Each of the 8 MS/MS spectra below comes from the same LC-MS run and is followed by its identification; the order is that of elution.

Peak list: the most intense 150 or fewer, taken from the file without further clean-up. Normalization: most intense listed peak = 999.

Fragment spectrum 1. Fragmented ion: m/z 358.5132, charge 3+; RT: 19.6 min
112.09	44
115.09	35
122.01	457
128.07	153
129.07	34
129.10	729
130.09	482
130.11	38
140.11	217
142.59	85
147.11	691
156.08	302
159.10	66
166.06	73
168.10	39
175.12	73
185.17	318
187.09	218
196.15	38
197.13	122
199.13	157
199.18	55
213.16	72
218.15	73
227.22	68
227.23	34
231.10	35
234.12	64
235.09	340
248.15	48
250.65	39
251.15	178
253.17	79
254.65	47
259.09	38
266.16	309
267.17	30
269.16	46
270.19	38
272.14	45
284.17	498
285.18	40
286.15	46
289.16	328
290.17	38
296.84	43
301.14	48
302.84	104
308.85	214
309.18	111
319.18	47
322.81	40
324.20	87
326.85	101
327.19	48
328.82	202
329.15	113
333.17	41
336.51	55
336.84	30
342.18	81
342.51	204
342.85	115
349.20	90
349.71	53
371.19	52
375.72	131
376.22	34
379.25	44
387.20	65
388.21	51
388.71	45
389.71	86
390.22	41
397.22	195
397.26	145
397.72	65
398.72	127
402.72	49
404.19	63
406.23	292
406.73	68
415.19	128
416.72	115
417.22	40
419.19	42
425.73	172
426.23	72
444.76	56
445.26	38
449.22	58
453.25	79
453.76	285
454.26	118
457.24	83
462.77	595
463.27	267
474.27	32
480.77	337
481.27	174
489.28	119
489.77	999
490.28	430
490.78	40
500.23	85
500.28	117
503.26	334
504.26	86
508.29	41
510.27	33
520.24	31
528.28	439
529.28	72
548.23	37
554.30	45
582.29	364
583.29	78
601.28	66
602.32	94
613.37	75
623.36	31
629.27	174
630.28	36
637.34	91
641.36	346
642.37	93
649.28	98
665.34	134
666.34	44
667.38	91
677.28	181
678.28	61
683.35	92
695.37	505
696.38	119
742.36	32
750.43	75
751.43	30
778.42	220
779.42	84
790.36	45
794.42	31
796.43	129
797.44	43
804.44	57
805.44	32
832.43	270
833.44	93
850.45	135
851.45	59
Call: C[+45.9877]LREEIHK - fairly confident, 90%
Peak labels:
129.10,y1-H2O
147.11,y1
462.77,y7 2+
284.17,y2
130.09,y1-NH3
122.01,a1
528.28,int LREE
235.09,a2
266.16,y2-H2O
406.23,y6 2+
453.76,y7-H2O 2+
463.27,y7 2+ 13C
308.85,y7 3+
397.22,y6-H2O 2+
677.28,b5
199.13,y3 2+
397.26,y3
415.19,int REE
454.26,y7-H2O 2+ 13C
309.18,y7 3+ 13C
649.28,a5
637.34,y5-H2O
142.59,y2 2+
529.28,int LREE 13C
406.73,y6 2+ 13C
678.28,b5 13C
254.65,y4-H2O 2+
790.36,b6
112.09,imm. R-NH3
379.25,y3-H2O
419.19,b3
508.29,y4-H2O
285.18,y2 13C
130.11,y1-H2O 13C
548.23,b4
794.42,y6-NH3
520.24,a4
267.17,y2-H2O 13C

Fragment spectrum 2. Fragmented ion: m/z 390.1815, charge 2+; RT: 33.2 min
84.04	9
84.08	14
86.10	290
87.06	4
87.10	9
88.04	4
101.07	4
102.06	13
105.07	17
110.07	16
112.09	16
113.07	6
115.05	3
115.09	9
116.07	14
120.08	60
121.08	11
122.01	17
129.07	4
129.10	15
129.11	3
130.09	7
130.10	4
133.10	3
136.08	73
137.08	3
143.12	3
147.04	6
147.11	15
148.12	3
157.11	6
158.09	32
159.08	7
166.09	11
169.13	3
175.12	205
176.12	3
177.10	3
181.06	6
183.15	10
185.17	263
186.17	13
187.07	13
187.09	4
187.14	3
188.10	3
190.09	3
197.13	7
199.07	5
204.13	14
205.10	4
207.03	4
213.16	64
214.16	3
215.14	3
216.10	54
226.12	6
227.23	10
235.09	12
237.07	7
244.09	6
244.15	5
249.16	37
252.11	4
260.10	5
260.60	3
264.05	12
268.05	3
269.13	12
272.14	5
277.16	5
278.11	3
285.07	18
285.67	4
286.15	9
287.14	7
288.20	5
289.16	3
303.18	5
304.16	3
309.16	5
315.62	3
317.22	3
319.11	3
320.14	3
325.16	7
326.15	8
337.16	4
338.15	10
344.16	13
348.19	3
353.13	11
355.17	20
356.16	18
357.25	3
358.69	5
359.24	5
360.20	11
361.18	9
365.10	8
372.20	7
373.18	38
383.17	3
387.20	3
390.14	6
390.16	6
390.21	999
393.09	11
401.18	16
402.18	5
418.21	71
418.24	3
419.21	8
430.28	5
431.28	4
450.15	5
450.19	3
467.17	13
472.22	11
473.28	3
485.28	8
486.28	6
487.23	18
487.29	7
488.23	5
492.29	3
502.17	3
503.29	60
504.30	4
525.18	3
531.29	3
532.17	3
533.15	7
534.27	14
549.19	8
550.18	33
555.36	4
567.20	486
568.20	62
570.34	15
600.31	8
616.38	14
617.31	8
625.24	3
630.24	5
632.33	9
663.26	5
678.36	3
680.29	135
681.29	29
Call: VLC[+45.9877]GGER - fairly confident, 90%
Peak labels:
567.20,y5
86.10,imm. L/I
185.17,a2
175.12,y1
680.29,y6
418.21,y4
213.16,b2
568.20,y5 13C
550.18,y5-NH3
158.09,y1-NH3
681.29,y6 13C
401.18,y4-NH3
112.09,imm. R-NH3
186.17,a2 13C
187.07,int GE
102.06,imm. E
344.16,y3-NH3
264.05,int C[+45.9877]GG
393.09,int C[+45.9877]GGE
87.10,imm. L/I 13C
361.18,y3
286.15,y2-H2O
84.04,imm. E-H2O
419.21,y4 13C
549.19,y5-H2O
287.14,y2-NH3
159.08,int GE-CO
157.11,y1-H2O
244.09,int GGE
663.26,y6-NH3
402.18,y4-NH3 13C
87.06,int GG-CO
207.03,int C[+45.9877]G
115.05,int GG
214.16,b2 13C
129.11,imm. R
176.12,y1 13C
304.16,y2

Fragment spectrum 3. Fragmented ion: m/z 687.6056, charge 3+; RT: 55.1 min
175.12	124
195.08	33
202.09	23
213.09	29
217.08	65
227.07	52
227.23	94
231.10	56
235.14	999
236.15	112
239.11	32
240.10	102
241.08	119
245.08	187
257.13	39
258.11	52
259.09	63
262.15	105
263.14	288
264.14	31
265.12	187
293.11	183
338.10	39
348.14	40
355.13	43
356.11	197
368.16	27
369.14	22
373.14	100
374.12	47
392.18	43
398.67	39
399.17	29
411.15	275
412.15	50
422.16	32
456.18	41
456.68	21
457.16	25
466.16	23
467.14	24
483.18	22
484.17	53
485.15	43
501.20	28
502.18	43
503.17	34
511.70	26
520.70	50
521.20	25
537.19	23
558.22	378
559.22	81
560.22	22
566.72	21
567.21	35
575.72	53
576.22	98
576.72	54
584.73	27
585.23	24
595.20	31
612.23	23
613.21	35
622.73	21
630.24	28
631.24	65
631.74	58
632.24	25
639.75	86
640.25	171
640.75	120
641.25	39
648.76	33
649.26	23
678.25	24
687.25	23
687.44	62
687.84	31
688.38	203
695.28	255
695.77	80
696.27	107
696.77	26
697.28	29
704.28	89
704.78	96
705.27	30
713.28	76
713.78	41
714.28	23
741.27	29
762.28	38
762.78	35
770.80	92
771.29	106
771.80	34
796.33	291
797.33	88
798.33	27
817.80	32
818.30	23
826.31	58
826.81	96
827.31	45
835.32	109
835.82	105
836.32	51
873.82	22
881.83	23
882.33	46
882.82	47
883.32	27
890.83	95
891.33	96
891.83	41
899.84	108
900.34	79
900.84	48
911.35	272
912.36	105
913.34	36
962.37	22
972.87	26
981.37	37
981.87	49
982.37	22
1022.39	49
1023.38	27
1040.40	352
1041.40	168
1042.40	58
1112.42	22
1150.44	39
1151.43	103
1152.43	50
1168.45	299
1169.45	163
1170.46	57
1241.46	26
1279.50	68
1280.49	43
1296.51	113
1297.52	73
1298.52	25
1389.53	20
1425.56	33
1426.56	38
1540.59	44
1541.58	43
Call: VYEEDEQQEDTHFC[+45.9877]SR - fairly confident, 90%
Peak labels:
235.14,a2
558.22,y4
1040.40,y8
1168.45,y9
796.33,y6
263.14,b2
411.15,y3
911.35,y7
695.28,y5
356.11,int EED-H2O
265.12,int YE-CO
245.08,int ED
293.11,int YE
640.25,y10-NH3 2+
1041.40,y8 13C
1169.45,y9 13C
175.12,y1
640.75,y10-NH3 2+ 13C
241.08,int EE-H2O
1296.51,y10
236.15,a2 13C
835.32,y13 2+
899.84,y14 2+
696.27,y5 13C
771.29,y12 2+ 13C
912.36,y7 13C
835.82,y13 2+ 13C
262.15,y2
1151.43,y9-NH3
240.10,int EQ-H2O
373.14,int DEQ
576.22,y9-NH3 2+
704.78,y11-H2O 2+ 13C
826.81,y13-NH3 2+
891.33,y14-H2O 2+ 13C
890.83,y14-H2O 2+
770.80,y12 2+
704.28,y11-H2O 2+
797.33,y6 13C
639.75,y10-H2O 2+
559.22,y4 13C
900.34,y14 2+ 13C
713.28,y11 2+
1297.52,y10 13C
1279.50,y10-NH3
217.08,int DT
259.09,int EE
1042.40,y8 13C2
826.31,y13-H2O 2+
1170.46,y9 13C2
231.10,int EE-CO
576.72,y9-NH3 2+ 13C
575.72,y9-H2O 2+
227.07,int ED-H2O
258.11,int EQ
836.32,y13 2+ 13C2
1152.43,y9-NH3 13C
520.70,y8 2+
412.15,y3 13C
981.87,y15 2+ 13C
1022.39,y8-H2O
900.84,y14 2+ 13C2
374.12,int EED
827.31,y13-NH3 2+ 13C
1540.59,y12
1541.58,y12 13C
392.18,b3
1280.49,y10-NH3 13C
502.18,int EDEQ
355.13,int DEQ-H2O
891.83,y14-H2O 2+ 13C2
456.18,y7 2+
713.78,y11 2+ 13C
348.14,y5 2+
257.13,int QQ
398.67,y6 2+
641.25,y10-NH3 2+ 13C2
1426.56,y11 13C
762.28,y12-NH3 2+
981.37,y15 2+
762.78,y12-NH3 2+ 13C
771.80,y12 2+ 13C2
503.17,int EEDE
648.76,y10 2+
1425.56,y11
422.16,int YEE
239.11,int TH
264.14,b2 13C
705.27,y11-H2O 2+ 13C2
697.28,y5 13C2
399.17,y6 2+ 13C
501.20,int DEQQ
798.33,y6 13C2
584.73,y9 2+
1023.38,y8-H2O 13C
511.70,y8-H2O 2+
972.87,y15-NH3 2+
1298.52,y10 13C2
521.20,y8 2+ 13C
678.25,y5-NH3
537.19,int YEED
649.26,y10 2+ 13C
714.28,y11 2+ 13C2
982.37,y15 2+ 13C2
483.18,int EDTH
456.68,y7 2+ 13C

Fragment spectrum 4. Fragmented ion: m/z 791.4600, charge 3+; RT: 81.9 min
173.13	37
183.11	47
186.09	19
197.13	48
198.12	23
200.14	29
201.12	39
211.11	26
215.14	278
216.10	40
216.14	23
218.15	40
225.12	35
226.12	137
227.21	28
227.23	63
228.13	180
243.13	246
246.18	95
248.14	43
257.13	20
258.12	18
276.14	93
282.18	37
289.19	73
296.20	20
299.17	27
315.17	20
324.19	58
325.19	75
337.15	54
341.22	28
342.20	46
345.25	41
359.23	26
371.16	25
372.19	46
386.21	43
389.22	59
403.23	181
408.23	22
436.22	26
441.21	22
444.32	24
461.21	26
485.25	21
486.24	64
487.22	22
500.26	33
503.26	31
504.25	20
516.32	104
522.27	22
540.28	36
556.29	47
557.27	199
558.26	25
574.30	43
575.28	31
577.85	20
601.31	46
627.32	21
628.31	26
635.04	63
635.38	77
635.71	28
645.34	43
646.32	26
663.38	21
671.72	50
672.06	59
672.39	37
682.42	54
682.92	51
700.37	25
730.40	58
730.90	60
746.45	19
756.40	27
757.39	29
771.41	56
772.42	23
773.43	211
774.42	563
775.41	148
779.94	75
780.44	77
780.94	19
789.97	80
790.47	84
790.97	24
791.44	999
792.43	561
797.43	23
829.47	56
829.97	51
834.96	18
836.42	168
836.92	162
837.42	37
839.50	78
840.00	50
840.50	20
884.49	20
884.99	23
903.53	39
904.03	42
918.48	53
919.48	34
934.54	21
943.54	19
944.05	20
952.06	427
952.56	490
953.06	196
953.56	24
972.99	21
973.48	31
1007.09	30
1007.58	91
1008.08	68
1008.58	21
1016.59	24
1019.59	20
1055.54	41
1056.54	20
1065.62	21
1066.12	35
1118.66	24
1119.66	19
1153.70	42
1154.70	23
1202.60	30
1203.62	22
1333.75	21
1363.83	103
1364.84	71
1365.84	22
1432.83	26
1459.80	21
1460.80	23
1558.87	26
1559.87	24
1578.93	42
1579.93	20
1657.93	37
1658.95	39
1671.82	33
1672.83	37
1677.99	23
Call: EIVQPQVSQPLPVRVEEVVVK - confident, 99%
PTMs: none; Monoisotopic mass: 2371.3475 Da; Cleavages seen: 12 of 20
Peak labels:
952.56,y17 2+ 13C
952.06,y17 2+
215.14,a2
243.13,b2
953.06,y17 2+ 13C2
1363.83,y12
246.18,y2
1007.58,y18-NH3 2+
839.50,y15 2+
325.19,int VQP
1364.84,y12 13C
1008.08,y18-NH3 2+ 13C
324.19,b3-H2O
682.42,y12 2+
682.92,y12 2+ 13C
840.00,y15 2+ 13C
342.20,b3
904.03,y16 2+ 13C
1578.93,y14
1153.70,y10
345.25,y3
903.53,y16 2+
173.13,y3 2+
540.28,int PQVSQ
1066.12,y19 2+ 13C
225.12,b2-H2O
1007.09,y18-H2O 2+
341.22,int IVQ
444.32,y4
953.56,y17 2+ 13C3
1154.70,y10 13C
1677.99,y15
216.14,a2 13C
1365.84,y12 13C2
1065.62,y19 2+
1008.58,y18-NH3 2+ 13C2
315.17,int QVS
840.50,y15 2+ 13C2
1579.93,y14 13C
944.05,y17-NH3 2+ 13C
943.54,y17-NH3 2+
746.45,y13 2+

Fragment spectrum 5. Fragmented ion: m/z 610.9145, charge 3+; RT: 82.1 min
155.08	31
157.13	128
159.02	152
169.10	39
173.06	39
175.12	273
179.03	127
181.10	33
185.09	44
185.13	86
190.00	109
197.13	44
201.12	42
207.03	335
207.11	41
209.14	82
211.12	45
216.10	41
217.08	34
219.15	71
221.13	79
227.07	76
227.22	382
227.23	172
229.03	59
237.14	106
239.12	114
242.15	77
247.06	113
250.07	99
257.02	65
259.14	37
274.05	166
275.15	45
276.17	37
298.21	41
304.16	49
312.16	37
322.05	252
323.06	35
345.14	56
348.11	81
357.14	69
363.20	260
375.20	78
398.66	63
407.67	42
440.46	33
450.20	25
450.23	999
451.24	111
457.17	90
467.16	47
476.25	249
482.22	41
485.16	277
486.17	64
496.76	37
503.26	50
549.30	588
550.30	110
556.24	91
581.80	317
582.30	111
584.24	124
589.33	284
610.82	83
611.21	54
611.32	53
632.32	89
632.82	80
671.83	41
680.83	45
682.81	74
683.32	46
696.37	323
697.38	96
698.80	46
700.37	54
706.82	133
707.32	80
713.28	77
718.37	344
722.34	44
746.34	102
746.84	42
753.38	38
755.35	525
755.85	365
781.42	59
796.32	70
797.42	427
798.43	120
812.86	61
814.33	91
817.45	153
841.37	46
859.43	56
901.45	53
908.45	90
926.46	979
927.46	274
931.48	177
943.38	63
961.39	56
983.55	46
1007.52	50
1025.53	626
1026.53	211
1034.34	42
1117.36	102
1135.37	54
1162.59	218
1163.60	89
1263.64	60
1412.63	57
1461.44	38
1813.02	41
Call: C[+45.9877]GDPC[+45.9877]THVETFVSSTR - fairly confident, 90%
Peak labels:
450.23,y4
926.46,y8
1025.53,y9
549.30,y5
755.35,y13 2+
797.42,y7
755.85,y13 2+ 13C
207.03,b2
696.37,y6
581.80,y10 2+
485.16,int PC[+45.9877]TH
927.46,y8 13C
175.12,y1
363.20,y3
322.05,b3
1162.59,y10
1026.53,y9 13C
706.82,y12 2+
179.03,a2
584.24,int PC[+45.9877]THV
798.43,y7 13C
239.12,int TH
247.06,int PC[+45.9877]
451.24,y4 13C
582.30,y10 2+ 13C
550.30,y5 13C
237.14,int HV
1117.36,b10-H2O
746.34,y13-H2O 2+
697.38,y6 13C
908.45,y8-H2O
632.32,y11 2+
1163.60,y10 13C
209.14,int HV-CO
348.11,int PC[+45.9877]T
632.82,y11 2+ 13C
713.28,int PC[+45.9877]THVE
486.17,int PC[+45.9877]TH 13C
812.86,y14 2+
1263.64,y11
1412.63,y12
1135.37,b10
1007.52,y9-H2O
841.37,y15 2+
275.15,y5 2+
211.12,int TH-CO
746.84,y13-H2O 2+ 13C
173.06,int GD
259.14,y2-NH3
276.17,y2
323.06,b3 13C

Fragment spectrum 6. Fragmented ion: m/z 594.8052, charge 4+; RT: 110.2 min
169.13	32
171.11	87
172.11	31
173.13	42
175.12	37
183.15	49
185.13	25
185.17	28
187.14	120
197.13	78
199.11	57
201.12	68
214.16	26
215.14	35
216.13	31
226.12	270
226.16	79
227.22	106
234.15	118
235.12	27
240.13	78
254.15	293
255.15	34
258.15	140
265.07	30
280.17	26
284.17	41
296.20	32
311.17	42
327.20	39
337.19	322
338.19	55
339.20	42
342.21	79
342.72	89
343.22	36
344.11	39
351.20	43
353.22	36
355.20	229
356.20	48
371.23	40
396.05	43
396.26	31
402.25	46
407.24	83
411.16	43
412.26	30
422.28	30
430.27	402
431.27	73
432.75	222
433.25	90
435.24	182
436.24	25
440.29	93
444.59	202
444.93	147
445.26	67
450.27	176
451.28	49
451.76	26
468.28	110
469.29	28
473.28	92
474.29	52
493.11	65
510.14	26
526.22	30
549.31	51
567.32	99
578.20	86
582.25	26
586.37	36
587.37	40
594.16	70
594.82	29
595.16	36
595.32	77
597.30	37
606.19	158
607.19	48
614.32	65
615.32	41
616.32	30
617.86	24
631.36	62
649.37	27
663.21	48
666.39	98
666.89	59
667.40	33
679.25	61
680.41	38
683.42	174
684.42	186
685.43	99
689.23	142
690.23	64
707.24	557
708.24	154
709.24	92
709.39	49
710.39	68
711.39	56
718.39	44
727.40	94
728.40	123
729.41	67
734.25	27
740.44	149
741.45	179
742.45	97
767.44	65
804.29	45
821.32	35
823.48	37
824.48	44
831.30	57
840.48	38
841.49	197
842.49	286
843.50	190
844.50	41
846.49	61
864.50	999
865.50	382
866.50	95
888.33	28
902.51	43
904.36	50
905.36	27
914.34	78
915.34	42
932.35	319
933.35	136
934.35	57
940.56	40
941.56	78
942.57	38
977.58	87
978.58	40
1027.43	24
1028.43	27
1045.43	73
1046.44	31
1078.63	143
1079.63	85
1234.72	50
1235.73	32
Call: TPPC[+45.9877]C[+45.9877]LPQIPGVTIPSLHPVSK - fairly confident, 90%
Peak labels:
864.50,y8
707.24,b6
430.27,y4
865.50,y8 13C
932.35,b8
254.15,int PGV
355.20,int PGVT
432.75,y8 2+
444.59,y13 3+
435.24,int PSLH
606.19,int PPC[+45.9877]C[+45.9877]L
708.24,b6 13C
444.93,y13 3+ 13C
1078.63,y10
689.23,b6-H2O
258.15,int GVT
933.35,b8 13C
234.15,y2
468.28,int PGVTI
567.32,y5
666.39,y13 2+
866.50,y8 13C2
709.24,b6 13C2
433.25,y8 2+ 13C
977.58,y9
171.11,a2
1079.63,y10 13C
914.34,b8-H2O
240.13,int GVT-H2O
431.27,y4 13C
1045.43,b9
445.26,y13 3+ 13C2
767.44,y7
493.11,int PPC[+45.9877]C[+45.9877]
690.23,b6-H2O 13C
631.36,int PSLHPV
679.25,a6
846.49,y8-H2O
666.89,y13 2+ 13C
199.11,b2
934.35,b8 13C2
549.31,y5-H2O
1234.72,y12
904.36,a8
607.19,int PPC[+45.9877]C[+45.9877]L 13C
356.20,int PGVT 13C
804.29,b7
396.05,int PC[+45.9877]C[+45.9877]
339.20,int LPQ
915.34,b8-H2O 13C
284.17,y5 2+
371.23,int GVTI
344.11,int PPC[+45.9877]
680.41,y6
255.15,int PGV 13C
667.40,y13 2+ 13C2
1235.73,y12 13C
1046.44,b9 13C
216.13,y2-H2O
412.26,y4-H2O
469.29,int PGVTI 13C
734.25,int PC[+45.9877]C[+45.9877]LPQ
905.36,a8 13C
436.24,int PSLH 13C
617.86,y12 2+
1027.43,b9-H2O
Probable co-eluting peptide: QLDSGLLLVTGPLAINR/3 at m/z 594.02, with y1 175.12, y3 402.25, y4 473.28, y5 586.37, b6 614.32, y6 683.42, b7 727.40, y7 740.44, b8 840.48, y8 841.49, y9 940.56

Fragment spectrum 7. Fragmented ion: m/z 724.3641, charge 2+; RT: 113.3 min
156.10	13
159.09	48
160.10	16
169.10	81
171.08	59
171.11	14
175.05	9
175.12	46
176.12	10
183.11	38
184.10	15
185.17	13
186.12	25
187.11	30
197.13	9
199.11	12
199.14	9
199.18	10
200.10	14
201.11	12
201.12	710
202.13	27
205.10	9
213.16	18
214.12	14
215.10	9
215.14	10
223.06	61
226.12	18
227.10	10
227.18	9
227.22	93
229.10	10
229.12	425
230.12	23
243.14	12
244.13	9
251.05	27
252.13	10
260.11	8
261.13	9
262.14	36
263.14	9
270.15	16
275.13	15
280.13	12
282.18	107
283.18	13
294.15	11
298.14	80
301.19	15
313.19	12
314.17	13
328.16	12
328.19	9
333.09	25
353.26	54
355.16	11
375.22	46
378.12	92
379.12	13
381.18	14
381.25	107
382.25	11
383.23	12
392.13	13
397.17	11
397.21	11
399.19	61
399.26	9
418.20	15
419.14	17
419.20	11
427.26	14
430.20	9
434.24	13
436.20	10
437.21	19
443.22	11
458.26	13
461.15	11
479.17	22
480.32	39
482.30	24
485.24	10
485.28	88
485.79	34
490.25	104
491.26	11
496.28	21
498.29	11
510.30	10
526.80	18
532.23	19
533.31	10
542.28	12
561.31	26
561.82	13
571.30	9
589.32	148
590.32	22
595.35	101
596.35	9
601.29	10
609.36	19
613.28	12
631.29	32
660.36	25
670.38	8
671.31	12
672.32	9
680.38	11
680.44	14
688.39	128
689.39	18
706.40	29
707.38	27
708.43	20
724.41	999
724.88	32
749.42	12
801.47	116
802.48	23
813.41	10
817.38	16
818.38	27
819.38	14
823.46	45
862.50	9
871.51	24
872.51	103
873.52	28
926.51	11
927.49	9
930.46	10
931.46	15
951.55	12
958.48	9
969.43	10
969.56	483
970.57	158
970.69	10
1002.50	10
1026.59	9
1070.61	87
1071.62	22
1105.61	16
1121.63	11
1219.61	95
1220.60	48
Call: DLC[+45.9877]TPALVVDLDK - fairly confident, 90%
Peak labels:
201.12,a2
969.56,y9
229.12,b2
970.57,y9 13C
589.32,y5
688.39,y6
801.47,y7
282.18,int PAL
381.25,int PALV
490.25,y4
872.51,y8
595.35,int PALVVD
1219.61,y11
378.12,b3
485.28,y9 2+
1070.61,y10
169.10,int PA
223.06,int C[+45.9877]T-CO
1220.60,y11 13C
375.22,y3
480.32,int PALVV
262.14,y2
485.79,y9 2+ 13C
187.11,int VD-CO
873.52,y8 13C
202.13,a2 13C
251.05,int C[+45.9877]T
802.48,y7 13C
230.12,b2 13C
1071.62,y10 13C
479.17,b4
590.32,y5 13C
526.80,y10-H2O 2+
689.39,y6 13C
213.16,int LV
419.14,int C[+45.9877]TPA
270.15,int TPA
171.11,int TP-CO
427.26,int LVVD
283.18,int PAL 13C
314.17,int VVD
379.12,b3 13C
185.17,int LV-CO
199.11,int TP
383.23,int TPAL
951.55,y9-H2O
382.25,int PALV 13C
491.26,y4 13C
443.22,int VDLD
461.15,b4-H2O
252.13,int TPA-H2O
596.35,int PALVVD 13C
571.30,y5-H2O
199.14,int VV
958.48,b9
215.10,int VD
328.19,int VDL
244.13,y2-H2O
670.38,y6-H2O

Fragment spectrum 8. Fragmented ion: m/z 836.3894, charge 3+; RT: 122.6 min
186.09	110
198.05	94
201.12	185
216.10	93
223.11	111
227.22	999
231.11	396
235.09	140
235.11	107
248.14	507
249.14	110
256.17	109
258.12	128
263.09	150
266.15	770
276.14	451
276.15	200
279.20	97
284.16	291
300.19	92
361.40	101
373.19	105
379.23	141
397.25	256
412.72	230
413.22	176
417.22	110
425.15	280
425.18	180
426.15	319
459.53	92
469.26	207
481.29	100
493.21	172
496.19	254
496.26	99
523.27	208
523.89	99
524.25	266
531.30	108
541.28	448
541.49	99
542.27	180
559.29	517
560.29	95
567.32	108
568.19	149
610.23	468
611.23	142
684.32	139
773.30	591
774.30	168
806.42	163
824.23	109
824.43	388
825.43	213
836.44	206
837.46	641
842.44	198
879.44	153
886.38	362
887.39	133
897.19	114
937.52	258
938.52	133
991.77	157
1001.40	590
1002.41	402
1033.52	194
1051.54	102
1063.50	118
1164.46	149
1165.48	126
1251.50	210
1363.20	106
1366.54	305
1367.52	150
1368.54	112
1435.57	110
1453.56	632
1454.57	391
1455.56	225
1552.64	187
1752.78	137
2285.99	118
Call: QFPSVPVSIVSDSYDIYNAC[+45.9877]EK - fairly confident, 90%
Peak labels:
266.15,int PSV-H2O
1453.56,y12
773.30,y6
1001.40,y8
559.29,b5
248.14,a2
610.23,y5
276.14,b2
541.28,b5-H2O
1002.41,y8 13C
1454.57,y12 13C
824.43,b8-H2O
886.38,y7
1366.54,y11
284.16,int PSV
425.15,y3
937.52,b9-H2O
397.25,int PVSI
496.19,y4
825.43,b8-H2O 13C
1251.50,y10
276.15,y2
842.44,b8
1552.64,y13
201.12,int SI
774.30,y6 13C
1164.46,y9
887.39,y7 13C
938.52,b9-H2O 13C
258.12,b2-H2O
249.14,a2 13C
1435.57,y12-H2O
567.32,int PSVPVS
373.19,b3
560.29,b5 13C
300.19,int VSI

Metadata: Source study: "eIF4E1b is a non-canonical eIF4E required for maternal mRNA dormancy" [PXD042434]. The sample material stems from Danio rerio. Protein digestion was performed with trypsin. Fragmentation method: HCD.